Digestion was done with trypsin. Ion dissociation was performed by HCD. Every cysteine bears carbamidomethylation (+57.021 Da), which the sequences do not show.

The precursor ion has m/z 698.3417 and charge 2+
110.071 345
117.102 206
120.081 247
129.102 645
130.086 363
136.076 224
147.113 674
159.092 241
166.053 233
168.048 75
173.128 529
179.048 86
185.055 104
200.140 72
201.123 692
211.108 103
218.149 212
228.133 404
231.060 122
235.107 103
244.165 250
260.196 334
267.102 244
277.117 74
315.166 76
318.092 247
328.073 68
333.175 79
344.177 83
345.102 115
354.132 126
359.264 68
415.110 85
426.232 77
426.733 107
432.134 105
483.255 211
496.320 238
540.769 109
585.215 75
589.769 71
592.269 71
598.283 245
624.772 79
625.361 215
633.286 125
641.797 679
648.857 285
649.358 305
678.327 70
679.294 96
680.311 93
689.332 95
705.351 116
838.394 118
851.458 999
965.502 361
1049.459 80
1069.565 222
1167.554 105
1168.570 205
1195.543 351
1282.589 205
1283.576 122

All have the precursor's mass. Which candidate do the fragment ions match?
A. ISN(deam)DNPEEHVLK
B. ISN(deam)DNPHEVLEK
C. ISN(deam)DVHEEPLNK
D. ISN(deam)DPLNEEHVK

A fits best. The counts of b and y ions that match are 15 for A, 11 for B, 9 for C and 9 for D.

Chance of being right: 0.99
Identified fragments: imm. H (110.07); y1-H2O (129.10); y1-NH3 (130.09); y1 (147.11); a2 (173.13); b2 (201.12); internal N(deam)D (231.06); y2 (260.20); internal SN(deam)D (318.09); internal N(deam)DN (345.10); y3 (359.26); y7++ (426.23); internal SN(deam)DN (432.13); y8++ (483.26); y4 (496.32); y9++ (540.77); y10-NH3++ (589.77); internal PEEHV (592.27); y10++ (598.28); y5 (625.36); y11-NH3++ (633.29); y11++ (641.80); p-H2O++ (689.33); internal PEEHVL (705.35); y7 (851.46); y8 (965.50); y10 (1195.54); y11 (1282.59)